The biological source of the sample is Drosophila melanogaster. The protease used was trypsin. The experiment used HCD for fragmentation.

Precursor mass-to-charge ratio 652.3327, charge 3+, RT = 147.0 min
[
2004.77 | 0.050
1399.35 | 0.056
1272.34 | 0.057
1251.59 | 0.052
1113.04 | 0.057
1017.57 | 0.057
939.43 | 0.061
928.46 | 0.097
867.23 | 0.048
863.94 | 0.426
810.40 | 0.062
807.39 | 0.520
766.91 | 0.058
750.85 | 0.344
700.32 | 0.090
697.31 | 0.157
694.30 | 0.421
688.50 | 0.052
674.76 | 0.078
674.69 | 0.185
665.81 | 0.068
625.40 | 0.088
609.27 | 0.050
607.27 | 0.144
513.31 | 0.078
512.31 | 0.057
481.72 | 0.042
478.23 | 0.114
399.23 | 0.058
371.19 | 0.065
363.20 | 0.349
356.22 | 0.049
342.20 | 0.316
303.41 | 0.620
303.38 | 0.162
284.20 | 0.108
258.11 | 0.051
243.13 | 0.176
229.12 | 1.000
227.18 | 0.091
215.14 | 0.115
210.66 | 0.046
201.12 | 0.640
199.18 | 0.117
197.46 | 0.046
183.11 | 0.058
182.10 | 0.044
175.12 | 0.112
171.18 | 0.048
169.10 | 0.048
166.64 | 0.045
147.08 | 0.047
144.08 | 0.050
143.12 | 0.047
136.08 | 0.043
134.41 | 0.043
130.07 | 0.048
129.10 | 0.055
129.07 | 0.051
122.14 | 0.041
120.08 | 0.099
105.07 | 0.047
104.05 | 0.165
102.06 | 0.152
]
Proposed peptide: VELLGILEQMLSEDTSR with a sodium ion in place of a proton (+21.982 Da) (unlocalised), highly likely
Protein match: LP04613p (Dmel\CG10877, Q9VDL4)
Protein positions: 328-344
Neutral mass: 1953.976 Da
Assigned peaks: {"229.12": "b2", "201.12": "a2", "807.39": "y7", "863.94": "y15^2", "694.30": "y6", "363.20": "y3", "750.85": "y13^2", "342.20": "b3", "243.13": "internal EL", "104.05": "immonium M", "102.06": "immonium E", "607.27": "y5", "199.18": "internal LL-28", "215.14": "internal EL-28", "478.23": "y4", "175.12": "y1", "284.20": "internal LLG", "928.46": "y16^2", "227.18": "internal LL", "625.40": "b6", "665.81": "y11^2", "512.31": "b5", "1017.57": "b9", "356.22": "internal ELL"}